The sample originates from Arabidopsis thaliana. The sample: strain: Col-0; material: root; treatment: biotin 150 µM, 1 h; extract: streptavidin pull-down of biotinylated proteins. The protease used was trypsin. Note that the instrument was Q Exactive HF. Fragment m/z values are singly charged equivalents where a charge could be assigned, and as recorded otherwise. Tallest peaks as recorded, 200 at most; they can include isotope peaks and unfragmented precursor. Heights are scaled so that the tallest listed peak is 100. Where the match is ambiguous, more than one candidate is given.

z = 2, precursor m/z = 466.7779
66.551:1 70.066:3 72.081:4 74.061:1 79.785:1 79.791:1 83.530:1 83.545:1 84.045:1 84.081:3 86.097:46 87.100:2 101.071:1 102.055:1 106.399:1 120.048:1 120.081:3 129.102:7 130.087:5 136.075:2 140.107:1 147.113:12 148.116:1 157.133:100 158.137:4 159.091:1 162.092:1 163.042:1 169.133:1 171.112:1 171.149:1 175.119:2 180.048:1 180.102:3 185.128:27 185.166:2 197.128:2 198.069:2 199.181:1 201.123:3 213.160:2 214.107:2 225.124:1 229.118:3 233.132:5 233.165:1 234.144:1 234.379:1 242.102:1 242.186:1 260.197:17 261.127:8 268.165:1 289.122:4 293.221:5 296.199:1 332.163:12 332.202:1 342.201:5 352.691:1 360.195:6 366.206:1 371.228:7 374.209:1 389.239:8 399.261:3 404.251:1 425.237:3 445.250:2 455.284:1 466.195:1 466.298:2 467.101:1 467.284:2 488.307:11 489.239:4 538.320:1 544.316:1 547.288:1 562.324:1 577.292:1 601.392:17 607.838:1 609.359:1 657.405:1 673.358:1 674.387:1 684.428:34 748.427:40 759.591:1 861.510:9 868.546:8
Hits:
1. AIM[Oxidation]LVELK	99%
Mods: oxidation on M3; Molecular formula: C42H77N9O12S; Precursor mass error: +0.0 ppm; Explained intensity: 85%
Matched peaks: y1 147.113, y2 260.197, y3 389.239, y4 488.307, y5 601.392, y6 748.427, y7 861.510, b2 185.128, b3 332.163, b4 445.250, b5 544.316, b6 673.358, y1-H2O 129.102, y1-NH3 130.087, y2-H2O 242.186, y3-H2O 371.228, y6-CH4SO 684.428, y6-NH3^2 366.206, b3-CH4SO 268.165, b6-CH4SO 609.359, a2 157.133, internal-LV-CO 185.166, internal-VE-CO 201.123, internal-LV 213.160, internal-VE 229.118, internal-IM[Oxidation]-CO 233.132, internal-IM[Oxidation] 261.127, internal-LVE 342.201, internal-M[Oxidation]LV 360.195, internal-IM[Oxidation]L 374.209, internal-LVEL 455.284, internal-M[Oxidation]LVE 489.239, immonium V 72.081, immonium E-H2O 84.045, immonium K-NH3 84.081, immonium L/I 86.097, immonium E 102.055, immonium L/I 13C 87.100, y1 13C 148.116, a2 13C 158.137